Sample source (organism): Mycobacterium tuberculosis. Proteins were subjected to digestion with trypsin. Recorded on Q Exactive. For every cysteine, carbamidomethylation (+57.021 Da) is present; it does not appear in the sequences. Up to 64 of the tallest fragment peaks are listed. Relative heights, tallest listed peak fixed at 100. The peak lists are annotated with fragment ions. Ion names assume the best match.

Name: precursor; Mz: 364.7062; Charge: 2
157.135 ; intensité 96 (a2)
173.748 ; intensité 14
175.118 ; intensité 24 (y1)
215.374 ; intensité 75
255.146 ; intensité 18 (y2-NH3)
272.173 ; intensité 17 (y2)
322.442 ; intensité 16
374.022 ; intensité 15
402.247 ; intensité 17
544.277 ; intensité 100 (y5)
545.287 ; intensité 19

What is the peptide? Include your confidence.
ALGTNPR (probable, 90%)